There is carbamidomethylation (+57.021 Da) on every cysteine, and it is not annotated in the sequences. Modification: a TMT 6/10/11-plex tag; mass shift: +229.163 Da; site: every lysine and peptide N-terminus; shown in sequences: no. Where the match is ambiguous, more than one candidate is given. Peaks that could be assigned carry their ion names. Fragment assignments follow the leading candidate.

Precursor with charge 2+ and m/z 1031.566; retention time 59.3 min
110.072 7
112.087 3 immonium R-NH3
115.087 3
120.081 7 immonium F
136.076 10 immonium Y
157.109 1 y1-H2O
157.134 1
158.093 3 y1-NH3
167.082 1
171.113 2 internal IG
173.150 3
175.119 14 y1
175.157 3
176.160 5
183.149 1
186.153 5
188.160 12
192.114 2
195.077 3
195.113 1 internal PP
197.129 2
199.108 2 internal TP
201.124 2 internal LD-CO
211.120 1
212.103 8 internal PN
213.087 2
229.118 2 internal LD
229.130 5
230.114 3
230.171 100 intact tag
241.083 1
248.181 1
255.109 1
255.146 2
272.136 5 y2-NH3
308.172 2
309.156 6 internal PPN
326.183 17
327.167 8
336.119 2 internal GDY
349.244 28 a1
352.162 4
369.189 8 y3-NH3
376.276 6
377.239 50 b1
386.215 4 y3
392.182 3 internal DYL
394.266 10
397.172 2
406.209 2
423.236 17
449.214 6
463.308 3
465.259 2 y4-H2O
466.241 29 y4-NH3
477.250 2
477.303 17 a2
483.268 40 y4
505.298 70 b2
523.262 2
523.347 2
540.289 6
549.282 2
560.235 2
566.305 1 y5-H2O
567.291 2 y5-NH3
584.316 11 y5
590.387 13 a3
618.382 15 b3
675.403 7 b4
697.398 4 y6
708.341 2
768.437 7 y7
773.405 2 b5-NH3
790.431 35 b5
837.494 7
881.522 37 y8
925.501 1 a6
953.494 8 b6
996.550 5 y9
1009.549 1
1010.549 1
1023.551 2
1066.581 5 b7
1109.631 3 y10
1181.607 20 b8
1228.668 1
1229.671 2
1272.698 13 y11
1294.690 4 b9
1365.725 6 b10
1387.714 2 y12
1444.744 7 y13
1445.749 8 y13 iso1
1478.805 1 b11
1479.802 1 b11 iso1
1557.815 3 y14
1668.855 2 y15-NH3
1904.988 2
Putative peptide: FQIGDYLDIAITPPNR
Confidence: near certain
Theoretical neutral mass: 2061.1098 Da | Share of listed intensity explained: 78% | Bond coverage: 14 of 15 | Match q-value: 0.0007 | Order not fixed by the main ion series: P14-N15

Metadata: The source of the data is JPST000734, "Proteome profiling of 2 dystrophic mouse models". The specimen is from Mus musculus. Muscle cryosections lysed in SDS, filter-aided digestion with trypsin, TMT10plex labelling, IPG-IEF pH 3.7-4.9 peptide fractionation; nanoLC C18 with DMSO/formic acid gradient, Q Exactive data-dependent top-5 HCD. Conditions of this sample: strain: C57BL/6 background; material: tibialis anterior muscle; health: mixed: healthy and Duchenne muscular dystrophy models; time: 80 weeks of age; multiplexed genotypes: wild type, mdx, mdx52 (3 mice each); fraction: IEF fraction 27. Proteins were digested with trypsin. The fragmentation method was HCD, and the measurements were made on Q Exactive.